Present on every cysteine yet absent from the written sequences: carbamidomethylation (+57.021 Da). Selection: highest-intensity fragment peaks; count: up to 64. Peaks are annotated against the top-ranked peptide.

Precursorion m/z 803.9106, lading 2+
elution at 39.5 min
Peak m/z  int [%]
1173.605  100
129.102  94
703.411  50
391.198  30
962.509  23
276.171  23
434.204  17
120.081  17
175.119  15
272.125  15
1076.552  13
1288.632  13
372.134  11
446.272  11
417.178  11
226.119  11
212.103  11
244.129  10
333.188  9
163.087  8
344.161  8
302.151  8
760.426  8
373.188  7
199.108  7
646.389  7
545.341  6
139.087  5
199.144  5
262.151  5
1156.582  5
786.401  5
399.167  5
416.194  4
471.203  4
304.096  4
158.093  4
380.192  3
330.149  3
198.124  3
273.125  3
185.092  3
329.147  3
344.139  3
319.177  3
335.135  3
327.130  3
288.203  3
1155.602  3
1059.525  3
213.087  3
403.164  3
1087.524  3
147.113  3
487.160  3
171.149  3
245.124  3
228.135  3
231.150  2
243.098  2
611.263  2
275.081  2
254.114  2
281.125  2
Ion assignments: 175.12 = y1, 262.15 = y2, 333.19 = y3, 446.27 = y4, 545.34 = y5, 646.39 = y6, 703.41 = y7, 962.51 = y9, 1076.55 = y10, 1173.61 = y11, 1288.63 = y12, 319.18 = b2, 434.20 = b3, 158.09 = y1-NH3, 245.12 = y2-NH3, 1059.53 = y10-NH3, 1155.60 = y11-H2O, 1156.58 = y11-NH3, 302.15 = b2-NH3, 416.19 = b3-H2O, 417.18 = b3-NH3, 163.09 = a1, 185.09 = internal DP-CO, 212.10 = internal PN, 213.09 = internal DP, 244.13 = internal KD, 275.08 = internal NC, 327.13 = internal DPN, 372.13 = internal PNC, 471.20 = internal PNCV, 487.16 = internal DPNC, 120.08 = immonium F
Match: (carb)-FKDPNCVGTVLASR [99%]
Calculated monoisotopic mass: 1605.7933 Da; Precursor mass error: +8.3 ppm; Matched intensity: 58%; Measured neutral mass: 1605.807 Da

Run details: Material from Homo sapiens was analysed. The sample was digested using trypsin. Precursors were fragmented using HCD.